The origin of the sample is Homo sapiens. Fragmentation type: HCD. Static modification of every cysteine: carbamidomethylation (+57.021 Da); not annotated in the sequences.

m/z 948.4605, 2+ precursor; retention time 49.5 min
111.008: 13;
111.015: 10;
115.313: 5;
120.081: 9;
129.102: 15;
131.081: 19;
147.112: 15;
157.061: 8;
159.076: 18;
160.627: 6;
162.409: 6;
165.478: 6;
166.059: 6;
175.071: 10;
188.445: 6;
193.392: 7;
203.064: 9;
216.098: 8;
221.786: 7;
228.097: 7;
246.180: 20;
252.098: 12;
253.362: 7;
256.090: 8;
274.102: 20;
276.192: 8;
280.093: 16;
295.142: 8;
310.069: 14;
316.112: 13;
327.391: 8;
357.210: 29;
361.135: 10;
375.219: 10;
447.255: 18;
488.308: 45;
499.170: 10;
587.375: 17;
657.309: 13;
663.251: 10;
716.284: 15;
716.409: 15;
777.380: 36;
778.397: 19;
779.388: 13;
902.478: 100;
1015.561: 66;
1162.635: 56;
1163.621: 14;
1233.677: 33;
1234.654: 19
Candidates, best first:
1. SADSSSQAFIGEEVLEVK, probability 99%
Modifications: none | Bonds covered: 13 of 17 | Species: Homo sapiens | Precursor neutral mass: 1894.906 Da | Stretches of unproven order: S1-A2, S5-Q7, G11-E12
Fragment assignments:
111.008: 13 "?";
111.015: 10 "?";
115.313: 5 "?";
120.081: 9 "immonium F";
129.102: 15 "y1-H2O";
131.081: 19 "a2";
147.112: 15 "y1";
157.061: 8 "internal SS-H2O";
159.076: 18 "b2";
160.627: 6 "?";
162.409: 6 "?";
165.478: 6 "?";
166.059: 6 "?";
175.071: 10 "internal SS";
188.445: 6 "?";
193.392: 7 "?";
203.064: 9 "internal DS";
216.098: 8 "internal SQ";
221.786: 7 "?";
228.097: 7 "?";
246.180: 20 "y2";
252.098: 12 "?";
253.362: 7 "?";
256.090: 8 "b3-H2O";
274.102: 20 "b3";
276.192: 8 "?";
280.093: 16 "?";
295.142: 8 "?";
310.069: 14 "?";
316.112: 13 "internal GEE";
327.391: 8 "?";
357.210: 29 "y3-H2O";
361.135: 10 "b4";
375.219: 10 "y3";
447.255: 18 "?";
488.308: 45 "y4";
499.170: 10 "?";
587.375: 17 "y5";
657.309: 13 "?";
663.251: 10 "b7";
716.284: 15 "b8-H2O";
716.409: 15 "y6";
777.380: 36 "?";
778.397: 19 "?";
779.388: 13 "?";
902.478: 100 "y8";
1015.561: 66 "y9";
1162.635: 56 "y10";
1163.621: 14 "?";
1233.677: 33 "y11";
1234.654: 19 "?"